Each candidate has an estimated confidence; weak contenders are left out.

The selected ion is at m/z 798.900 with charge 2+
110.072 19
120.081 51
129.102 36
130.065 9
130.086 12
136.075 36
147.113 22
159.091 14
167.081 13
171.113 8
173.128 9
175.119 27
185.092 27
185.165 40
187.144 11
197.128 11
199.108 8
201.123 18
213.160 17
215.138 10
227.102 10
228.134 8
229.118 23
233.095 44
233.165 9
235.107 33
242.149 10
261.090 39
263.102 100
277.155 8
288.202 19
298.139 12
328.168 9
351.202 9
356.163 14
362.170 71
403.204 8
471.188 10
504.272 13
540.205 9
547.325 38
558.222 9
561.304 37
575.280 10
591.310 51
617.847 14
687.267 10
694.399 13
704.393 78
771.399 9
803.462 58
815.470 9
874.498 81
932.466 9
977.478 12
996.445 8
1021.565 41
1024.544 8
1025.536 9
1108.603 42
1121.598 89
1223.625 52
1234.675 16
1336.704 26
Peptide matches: {"EMLDSFAVISSELR": "99%"}
Elemental formula: C69H113N17O24S
Intensity explained: 51%
Bonds covered: 11 of 13
Peak labels: 175.119: y(1); 288.202: y(2); 504.272: y(4); 591.310: y(5); 704.393: y(6); 803.462: y(7); 874.498: y(8); 1021.565: y(9); 1108.603: y(10); 1223.625: y(11); 1336.704: y(12); 261.090: b(2); 356.163: b(3)-H2O; 471.188: b(4)-H2O; 558.222: b(5)-H2O; 233.095: a(2); 171.113: internal-AV; 173.128: internal-IS-CO; 185.165: internal-VI-CO; 201.123: internal-IS; 213.160: internal-VI; 229.118: internal-LD; 235.107: internal-SF; 120.081: immonium F

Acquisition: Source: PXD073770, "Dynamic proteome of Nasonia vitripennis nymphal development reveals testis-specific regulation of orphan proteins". Sampled organism(s): Nasonia vitripennis. Proteolytic enzyme: trypsin. Instrument: Q Exactive HF.